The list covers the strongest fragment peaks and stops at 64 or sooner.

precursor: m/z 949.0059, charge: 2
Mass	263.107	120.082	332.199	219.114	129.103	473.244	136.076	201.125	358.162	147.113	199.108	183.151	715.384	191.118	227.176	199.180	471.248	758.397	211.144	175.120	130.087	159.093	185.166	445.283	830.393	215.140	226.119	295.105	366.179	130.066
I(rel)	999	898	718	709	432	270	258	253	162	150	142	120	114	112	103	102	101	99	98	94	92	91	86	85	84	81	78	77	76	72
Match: AFLLFQSFLDNKPLPM[+15.9949] (90%)
Mods: oxidation on M16
Formula: C91H137N19O23S
Explained intensity: 66%
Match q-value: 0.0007
Source protein: Serine carboxypeptidase-like 26 (SCPL26, Q9ZQQ0)
Protein's organism: Arabidopsis thaliana
Neutral mass: 1895.997 Da
Assignments: 263.107 (y2) | 473.244 (y4) | 715.384 (y6) | 219.114 (b2) | 332.199 (b3) | 445.283 (b4) | 199.108 (y2-CH4SO) | 191.118 (a2) | 183.151 (PL-CO internal) | 199.180 (LL-CO internal) | 211.144 (PL internal) | 227.176 (LL internal) | 120.082 (imm(F))

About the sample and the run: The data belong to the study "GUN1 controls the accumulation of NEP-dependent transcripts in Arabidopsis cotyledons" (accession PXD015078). Taxonomy: Arabidopsis thaliana. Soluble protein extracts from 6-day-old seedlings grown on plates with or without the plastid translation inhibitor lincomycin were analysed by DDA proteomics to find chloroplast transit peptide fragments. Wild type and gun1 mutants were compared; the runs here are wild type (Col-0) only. Sample conditions: strain: Col-0; genotype: wild type; material: seedlings (cotyledons); treatment: lincomycin; time: 6 days after sowing; extract: soluble protein fraction. Enzyme used for proteolysis: trypsin. MS instrument: Q Exactive.